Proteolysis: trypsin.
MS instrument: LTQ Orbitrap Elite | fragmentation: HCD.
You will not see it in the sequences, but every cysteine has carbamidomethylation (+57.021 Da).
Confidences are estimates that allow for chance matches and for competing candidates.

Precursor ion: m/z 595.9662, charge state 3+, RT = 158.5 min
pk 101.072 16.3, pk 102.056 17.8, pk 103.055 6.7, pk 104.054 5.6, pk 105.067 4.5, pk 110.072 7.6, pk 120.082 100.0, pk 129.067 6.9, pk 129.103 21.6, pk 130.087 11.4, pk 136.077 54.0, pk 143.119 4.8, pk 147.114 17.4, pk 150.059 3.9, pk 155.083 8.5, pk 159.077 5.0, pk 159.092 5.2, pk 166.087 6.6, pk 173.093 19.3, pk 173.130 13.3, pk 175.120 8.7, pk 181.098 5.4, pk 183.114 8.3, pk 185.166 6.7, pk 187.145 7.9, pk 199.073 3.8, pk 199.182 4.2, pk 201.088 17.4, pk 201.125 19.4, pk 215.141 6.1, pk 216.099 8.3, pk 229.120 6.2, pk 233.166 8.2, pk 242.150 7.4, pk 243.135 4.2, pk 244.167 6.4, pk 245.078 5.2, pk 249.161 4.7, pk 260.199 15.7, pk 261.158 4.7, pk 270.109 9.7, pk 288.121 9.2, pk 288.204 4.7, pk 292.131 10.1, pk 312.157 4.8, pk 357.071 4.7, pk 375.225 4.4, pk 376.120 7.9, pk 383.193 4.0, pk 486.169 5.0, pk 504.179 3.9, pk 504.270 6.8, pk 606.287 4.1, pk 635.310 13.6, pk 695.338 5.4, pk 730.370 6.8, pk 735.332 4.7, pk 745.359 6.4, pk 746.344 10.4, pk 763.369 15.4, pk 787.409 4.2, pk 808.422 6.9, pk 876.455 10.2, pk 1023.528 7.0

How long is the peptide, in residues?
15 residues long.

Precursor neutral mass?
By the relation M = (m/z − 1.00728) × 3, M is 1784.877 Da.

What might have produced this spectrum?
1. AESLYQAFLQMEDIK 0.99

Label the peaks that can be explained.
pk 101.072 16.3 immonium Q, pk 102.056 17.8 immonium E, pk 103.055 6.7 ?, pk 104.054 5.6 immonium M, pk 105.067 4.5 ?, pk 110.072 7.6 ?, pk 120.082 100.0 immonium F, pk 129.067 6.9 ?, pk 129.103 21.6 y1-H2O, pk 130.087 11.4 y1-NH3, pk 136.077 54.0 immonium Y, pk 143.119 4.8 ?, pk 147.114 17.4 y1, pk 150.059 3.9 ?, pk 155.083 8.5 ?, pk 159.077 5.0 ?, pk 159.092 5.2 ?, pk 166.087 6.6 ?, pk 173.093 19.3 a2, pk 173.130 13.3 internal SL-CO, pk 175.120 8.7 ?, pk 181.098 5.4 ?, pk 183.114 8.3 internal SL-H2O, pk 185.166 6.7 ?, pk 187.145 7.9 ?, pk 199.073 3.8 ?, pk 199.182 4.2 ?, pk 201.088 17.4 b2, pk 201.125 19.4 internal SL, pk 215.141 6.1 ?, pk 216.099 8.3 ?, pk 229.120 6.2 internal DI, pk 233.166 8.2 ?, pk 242.150 7.4 internal LQ, pk 243.135 4.2 ?, pk 244.167 6.4 ?, pk 245.078 5.2 internal ED, pk 249.161 4.7 ?, pk 260.199 15.7 y2, pk 261.158 4.7 ?, pk 270.109 9.7 b3-H2O, pk 288.121 9.2 b3, pk 288.204 4.7 ?, pk 292.131 10.1 internal YQ, pk 312.157 4.8 ?, pk 357.071 4.7 ?, pk 375.225 4.4 y3, pk 376.120 7.9 internal MED, pk 383.193 4.0 b4-H2O, pk 486.169 5.0 ?, pk 504.179 3.9 internal QMED, pk 504.270 6.8 y4, pk 606.287 4.1 ?, pk 635.310 13.6 y5, pk 695.338 5.4 ?, pk 730.370 6.8 ?, pk 735.332 4.7 ?, pk 745.359 6.4 b7-H2O, pk 746.344 10.4 b7-NH3, pk 763.369 15.4 b7, pk 787.409 4.2 ?, pk 808.422 6.9 ?, pk 876.455 10.2 y7, pk 1023.528 7.0 b9

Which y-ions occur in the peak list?
y1, y2, y3, y4, y5 and y7.

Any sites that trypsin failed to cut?
No.

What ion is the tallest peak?
The ion immonium F gives the peak at m/z 120.082; it corresponds to the immonium ion of phenylalanine.